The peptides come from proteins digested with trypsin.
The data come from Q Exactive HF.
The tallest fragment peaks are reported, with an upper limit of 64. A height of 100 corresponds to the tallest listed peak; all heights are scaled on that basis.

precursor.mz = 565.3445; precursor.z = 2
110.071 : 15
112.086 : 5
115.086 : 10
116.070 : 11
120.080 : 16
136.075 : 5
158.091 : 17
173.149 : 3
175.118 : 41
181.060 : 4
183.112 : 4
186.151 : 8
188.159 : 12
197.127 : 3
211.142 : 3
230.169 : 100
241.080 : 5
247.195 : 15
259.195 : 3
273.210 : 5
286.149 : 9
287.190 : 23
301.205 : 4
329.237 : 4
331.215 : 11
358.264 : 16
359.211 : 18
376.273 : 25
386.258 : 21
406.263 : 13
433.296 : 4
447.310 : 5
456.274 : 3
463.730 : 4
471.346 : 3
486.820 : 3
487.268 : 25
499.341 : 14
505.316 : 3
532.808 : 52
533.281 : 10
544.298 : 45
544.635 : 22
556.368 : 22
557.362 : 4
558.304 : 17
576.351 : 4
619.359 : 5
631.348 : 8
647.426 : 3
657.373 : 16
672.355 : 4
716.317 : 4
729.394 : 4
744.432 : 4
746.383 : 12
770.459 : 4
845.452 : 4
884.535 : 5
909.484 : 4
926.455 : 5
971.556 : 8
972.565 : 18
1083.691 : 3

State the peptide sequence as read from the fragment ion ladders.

Taking the precursor at m/z 565.3445 with its charge of 2+, we get a neutral mass of 1128.674 Da.

In the y series, reading runs from the C-terminus and begins at water plus a proton (19.018):
y1 175.118: +156.100 = R
y 631.348: +456.230 = a gap, not read here
y 744.432: +113.084 = L/I
Last y ion to MH+: 385.25 = a gap that may be R, or G + V, after taking off the terminal +229.16 (this step gives no order)

b series read N-terminus first; origin at a proton (1.007):
b1 287.190: +286.183 = G with the terminal +229.16
b2 386.258: +99.068 = V
b3 499.341: +113.083 = L/I
b4 556.368: +57.027 = G
b 884.535: +328.167 = a gap, not read here
From the end of the b ladder to the whole peptide (MH+, less water): 227.14 = a gap that may be A + R, or L/I + N, or Q + V (this step gives no order)

Joining the ladders at b 884.535 and y 175.118: 71.04 = A

These steps get as far as [+229.1629]-GVLG{328.167}AR, leaving the gaps open. Read L as L or I.

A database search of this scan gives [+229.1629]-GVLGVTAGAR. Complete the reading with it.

The gap of 328.167 is VTAG, calculated 328.175.
The peptide's calculated mass is 1128.682 Da.

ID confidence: 99%
Matched peaks:
mz,ion
230.169,tag ion
175.118,y1
287.190,b1
556.368,b4
386.258,b2
158.091,y1-NH3
358.264,a2
499.341,b3
286.149,y3-NH3
631.348,y7
112.086,R-NH3 immonium
884.535,b8
744.432,y8
259.195,a1
471.346,a3